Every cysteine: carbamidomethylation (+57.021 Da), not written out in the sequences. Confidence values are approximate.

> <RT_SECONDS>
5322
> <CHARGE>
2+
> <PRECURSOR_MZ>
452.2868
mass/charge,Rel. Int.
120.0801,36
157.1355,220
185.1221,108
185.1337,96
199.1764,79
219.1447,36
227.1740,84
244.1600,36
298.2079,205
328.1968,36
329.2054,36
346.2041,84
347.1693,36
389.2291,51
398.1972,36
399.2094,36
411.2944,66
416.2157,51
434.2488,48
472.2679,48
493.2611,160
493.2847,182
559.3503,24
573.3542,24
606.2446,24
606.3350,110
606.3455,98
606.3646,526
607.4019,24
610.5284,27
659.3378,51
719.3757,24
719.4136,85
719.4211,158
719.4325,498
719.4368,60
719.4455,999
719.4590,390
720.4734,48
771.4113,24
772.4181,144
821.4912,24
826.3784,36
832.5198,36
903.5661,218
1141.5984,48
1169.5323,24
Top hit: AILLFQAK
Match probability: 0.99
PTMs: none
Molecular formula: C44H74N10O10
Theoretical neutral mass: 902.5589 Da
Mass error: +0.1 ppm
Bonds covered: 5 of 7
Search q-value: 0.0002
Source protein: Dynein light chain (D915_004909, A0A4E0RD30)
Residues: 89-96
Observed mass: 902.559 Da
Peak identities: 719.4455 -> y6+ | 606.3646 -> y5+ | 157.1355 -> a2+ | 903.5661 -> precursor+ | 298.2079 -> b3+ | 493.2847 -> y4+ | 227.1740 -> int(IL) | 346.2041 -> y3+ | 411.2944 -> b4+ | 347.1693 -> int(FQA) | 120.0801 -> immonium F | 328.1968 -> y3-H2O+ | 832.5198 -> y7+

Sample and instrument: The sample material stems from Fasciola hepatica. Protease used: trypsin.